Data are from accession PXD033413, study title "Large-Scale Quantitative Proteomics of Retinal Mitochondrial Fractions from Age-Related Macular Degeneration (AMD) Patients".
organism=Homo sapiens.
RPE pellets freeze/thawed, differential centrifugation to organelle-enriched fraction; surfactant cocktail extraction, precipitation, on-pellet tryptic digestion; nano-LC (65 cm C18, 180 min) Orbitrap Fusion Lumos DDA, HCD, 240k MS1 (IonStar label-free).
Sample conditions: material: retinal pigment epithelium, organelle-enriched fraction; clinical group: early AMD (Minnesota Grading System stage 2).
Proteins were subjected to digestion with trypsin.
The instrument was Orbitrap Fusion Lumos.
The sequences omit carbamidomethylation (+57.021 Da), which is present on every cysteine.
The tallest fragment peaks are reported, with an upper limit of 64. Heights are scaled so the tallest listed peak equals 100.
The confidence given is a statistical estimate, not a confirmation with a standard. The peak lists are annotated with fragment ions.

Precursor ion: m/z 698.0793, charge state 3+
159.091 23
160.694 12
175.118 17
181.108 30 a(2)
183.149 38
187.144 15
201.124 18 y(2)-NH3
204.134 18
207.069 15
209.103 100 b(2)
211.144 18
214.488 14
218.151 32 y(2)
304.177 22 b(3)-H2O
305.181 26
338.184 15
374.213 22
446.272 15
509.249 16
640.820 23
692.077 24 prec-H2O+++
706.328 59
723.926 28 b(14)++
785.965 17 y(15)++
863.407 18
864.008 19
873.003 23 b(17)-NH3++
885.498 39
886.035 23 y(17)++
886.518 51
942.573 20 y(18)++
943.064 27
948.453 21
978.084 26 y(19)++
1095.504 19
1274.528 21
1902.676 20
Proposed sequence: HALSLIATARPPAFITTIAK
ID confidence: 0.90
Formula: C97H162N26O25 | Calculated monoisotopic mass: 2091.2204 Da | Precursor mass error: -2.1 ppm | Share of listed intensity explained: 39% | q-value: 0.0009 | Protein: WD repeat-containing protein 7 (WDR7, Q9Y4E6) | Location: 1257-1276 | Measured neutral mass: 2091.216 Da | Order not fixed by the main ion series: S4-L5, I6-F14, I15-I18, A19-K20
Further peaks fit a co-eluting peptide: ISHLEQCFEELSNMAAGR [z=3] - 175.12 -> y(1); 338.18 -> b(3); 374.21 -> y(4); 706.33 -> y(7); 948.45 -> y(9)